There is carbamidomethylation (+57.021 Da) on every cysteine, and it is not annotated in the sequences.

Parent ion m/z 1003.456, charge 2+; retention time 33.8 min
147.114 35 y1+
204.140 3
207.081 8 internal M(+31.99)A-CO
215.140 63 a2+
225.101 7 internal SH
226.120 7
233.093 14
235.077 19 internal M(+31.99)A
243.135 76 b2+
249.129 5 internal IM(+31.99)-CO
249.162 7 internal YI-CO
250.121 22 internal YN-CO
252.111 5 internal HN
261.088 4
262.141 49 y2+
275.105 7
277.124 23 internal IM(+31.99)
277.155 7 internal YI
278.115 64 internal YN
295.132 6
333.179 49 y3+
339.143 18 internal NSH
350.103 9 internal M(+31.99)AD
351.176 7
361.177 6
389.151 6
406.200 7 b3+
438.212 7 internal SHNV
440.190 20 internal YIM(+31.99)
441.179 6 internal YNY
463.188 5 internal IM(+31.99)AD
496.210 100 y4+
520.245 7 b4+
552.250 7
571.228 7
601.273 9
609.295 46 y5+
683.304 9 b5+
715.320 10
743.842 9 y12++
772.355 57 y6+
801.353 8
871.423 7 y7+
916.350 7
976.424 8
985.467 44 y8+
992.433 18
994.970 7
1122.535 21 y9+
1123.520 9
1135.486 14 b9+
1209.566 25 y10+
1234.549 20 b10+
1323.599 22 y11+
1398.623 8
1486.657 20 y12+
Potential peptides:
* LEYNYNSHNVYIM(+31.99)ADK [90%]
Molecular formula: C88H128N22O30S
Calculated monoisotopic mass: 2004.8887 Da
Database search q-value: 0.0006
Protein: Green fluorescent protein (GFP, P42212)
Species: Aequorea victoria
Residues the ladder does not order: L1-E2

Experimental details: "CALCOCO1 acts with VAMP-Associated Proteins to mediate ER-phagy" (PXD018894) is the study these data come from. Derived from Homo sapiens. Sample conditions: strain: Flp-In T-REx HEK293; material: cell lysate; genotype: stable expression of EGFP-CALCOCO1; treatment: bait: EGFP-CALCOCO1; extract: GFP immunoprecipitate. Digest: trypsin. The peptide ions were fragmented by HCD; the mass spectrometer was Q Exactive.